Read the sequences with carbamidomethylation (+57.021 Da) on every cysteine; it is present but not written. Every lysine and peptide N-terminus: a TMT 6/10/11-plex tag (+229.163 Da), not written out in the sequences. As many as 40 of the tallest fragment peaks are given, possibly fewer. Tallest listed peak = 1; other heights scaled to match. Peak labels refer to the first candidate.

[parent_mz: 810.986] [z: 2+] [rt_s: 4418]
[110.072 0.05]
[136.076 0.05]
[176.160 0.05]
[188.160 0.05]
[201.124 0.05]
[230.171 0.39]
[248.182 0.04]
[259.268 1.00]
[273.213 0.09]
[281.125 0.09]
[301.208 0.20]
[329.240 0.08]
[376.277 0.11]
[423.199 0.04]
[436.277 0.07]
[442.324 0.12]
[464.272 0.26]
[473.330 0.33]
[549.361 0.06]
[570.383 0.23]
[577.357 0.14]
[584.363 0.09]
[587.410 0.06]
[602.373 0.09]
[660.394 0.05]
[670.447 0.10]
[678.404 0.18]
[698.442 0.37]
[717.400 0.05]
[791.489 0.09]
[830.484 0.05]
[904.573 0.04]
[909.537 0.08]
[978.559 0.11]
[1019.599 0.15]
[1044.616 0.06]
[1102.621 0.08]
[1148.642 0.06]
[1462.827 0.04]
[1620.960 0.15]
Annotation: 376.277 (y1) | 473.330 (y2) | 602.373 (y3) | 717.400 (y4) | 830.484 (y5) | 1044.616 (y7) | 301.208 (b1) | 464.272 (b2) | 577.357 (b3) | 678.404 (b4) | 791.489 (b5) | 904.573 (b6) | 1019.599 (b7) | 1148.642 (b8) | 584.363 (y3-H2O) | 660.394 (b4-H2O) | 273.213 (a1) | 436.277 (a2) | 549.361 (a3) | 1620.960 (precursor) | 136.076 (imm Y) | 230.171 (tag ion)
Sequence: AYITLLDEPK
Match confidence: confident
Competing matches: none
Modified residues: only the fixed ones
Molecular formula: C70[13C]8H127N13[15N]2O21
Share of listed intensity explained: 51%
Cleavages seen: 9 of 9
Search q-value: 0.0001
Source protein: Tryptophan--tRNA ligase (trpS, P21656)
Stretches of unproven order: none

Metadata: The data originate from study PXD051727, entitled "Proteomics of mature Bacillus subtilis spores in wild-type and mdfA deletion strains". Biological source: Bacillus subtilis PY79. The sample: strain: PY79; material: mature spores; extract: high pH reversed-phase peptide fraction; fraction: 4. The protease here was trypsin. Measured on Orbitrap Fusion.